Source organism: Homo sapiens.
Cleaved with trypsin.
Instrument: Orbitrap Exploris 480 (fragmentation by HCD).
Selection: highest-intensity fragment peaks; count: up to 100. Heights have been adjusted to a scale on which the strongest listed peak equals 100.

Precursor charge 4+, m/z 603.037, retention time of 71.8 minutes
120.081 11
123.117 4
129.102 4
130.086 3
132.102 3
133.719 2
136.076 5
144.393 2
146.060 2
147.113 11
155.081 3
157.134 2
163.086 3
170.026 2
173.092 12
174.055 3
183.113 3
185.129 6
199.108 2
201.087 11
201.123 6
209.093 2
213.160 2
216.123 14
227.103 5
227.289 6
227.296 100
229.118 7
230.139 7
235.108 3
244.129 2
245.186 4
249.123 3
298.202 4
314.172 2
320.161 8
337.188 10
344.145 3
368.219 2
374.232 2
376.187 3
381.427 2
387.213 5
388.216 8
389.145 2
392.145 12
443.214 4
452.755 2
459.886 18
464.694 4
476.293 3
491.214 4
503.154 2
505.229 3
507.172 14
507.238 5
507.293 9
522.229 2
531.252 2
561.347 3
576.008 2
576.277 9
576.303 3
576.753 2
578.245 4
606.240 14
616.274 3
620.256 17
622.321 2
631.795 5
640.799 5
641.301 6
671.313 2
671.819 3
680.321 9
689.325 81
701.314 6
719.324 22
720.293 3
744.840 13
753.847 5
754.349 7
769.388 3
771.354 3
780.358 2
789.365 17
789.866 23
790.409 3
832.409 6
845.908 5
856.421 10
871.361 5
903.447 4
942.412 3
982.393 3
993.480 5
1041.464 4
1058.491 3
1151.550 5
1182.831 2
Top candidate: IDFEDVIAEPEGTHSFDGIW(+3.99)K
Probability correct: 90%
Alternatives: none
PTMs: oxidation to kynurenine on W20 | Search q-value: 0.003 | Organism: Homo sapiens
Marked peaks:
* 147.113 = y1
* 337.188 = y2
* 507.293 = y4
* 622.321 = y5
* 769.388 = y6
* 856.421 = y7
* 993.480 = y8
* 1151.550 = y10
* 576.277 = y10++
* 640.799 = y11++
* 689.325 = y12++
* 459.886 = y12+++
* 753.847 = y13++
* 789.365 = y14++
* 845.908 = y15++
* 229.118 = b2
* 376.187 = b3
* 505.229 = b4
* 620.256 = b5
* 719.324 = b6
* 832.409 = b7
* 903.447 = b8
* 129.102 = y1-H2O
* 130.086 = y1-NH3
* 320.161 = y2-NH3
* 631.795 = y11-H2O++
* 680.321 = y12-H2O++
* 744.840 = y13-H2O++
* 780.358 = y14-H2O++
* 701.314 = b6-H2O
* 201.123 = a2
* 157.134 = int IA-CO
* 173.092 = int AE-CO
* 185.129 = int IA
* 199.108 = int EP-CO
* 201.087 = int AE
* 209.093 = int EP-H2O
* 213.160 = int VI
* 227.103 = int EP
* 235.108 = int SF
* 314.172 = int IAE
* 344.145 = int EDV
* 392.145 = int DFE
* 491.214 = int FEDV
* 507.172 = int DFED
* 522.229 = int PEGTH
* 120.081 = imm F
* 641.301 = y11++ 13C
* 754.349 = y13++ 13C
* 789.866 = y14++ 13C